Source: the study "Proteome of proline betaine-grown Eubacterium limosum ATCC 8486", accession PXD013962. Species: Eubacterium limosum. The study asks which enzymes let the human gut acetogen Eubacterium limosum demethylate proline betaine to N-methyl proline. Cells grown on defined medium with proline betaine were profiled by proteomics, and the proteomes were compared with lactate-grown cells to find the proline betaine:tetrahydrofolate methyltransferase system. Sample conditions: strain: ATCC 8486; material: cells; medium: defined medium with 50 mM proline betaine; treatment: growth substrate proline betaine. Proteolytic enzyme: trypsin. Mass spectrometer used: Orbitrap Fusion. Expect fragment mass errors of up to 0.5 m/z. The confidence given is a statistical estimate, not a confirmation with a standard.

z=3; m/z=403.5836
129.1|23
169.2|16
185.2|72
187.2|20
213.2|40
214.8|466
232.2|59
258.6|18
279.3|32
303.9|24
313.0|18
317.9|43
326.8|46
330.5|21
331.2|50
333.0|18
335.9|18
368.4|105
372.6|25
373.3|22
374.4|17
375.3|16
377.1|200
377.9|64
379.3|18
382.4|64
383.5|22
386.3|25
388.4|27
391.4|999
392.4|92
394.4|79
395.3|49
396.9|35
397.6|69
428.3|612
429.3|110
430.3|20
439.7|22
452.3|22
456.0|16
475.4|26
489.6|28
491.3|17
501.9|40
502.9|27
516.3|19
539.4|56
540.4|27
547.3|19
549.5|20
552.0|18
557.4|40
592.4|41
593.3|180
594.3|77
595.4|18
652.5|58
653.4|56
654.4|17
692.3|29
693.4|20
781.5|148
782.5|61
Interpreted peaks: 214.8 = y4^2, 232.2 = y2, 279.3 = y5^2, 331.2 = y3, 391.4 = b7^2, 428.3 = y4, 429.3 = y4 13C, 452.3 = b4, 539.4 = b5, 540.4 = b5 13C, 557.4 = y5, 652.5 = b6, 781.5 = b7, 782.5 = b7 13C
Proposed peptide: KPLLSLEPVGR - 0.99
Modifications: none
Formula: C55H97N15O15
Explained intensity: 58%
Bond coverage: 6 of 10
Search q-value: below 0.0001
Measured neutral mass: 1207.729 Da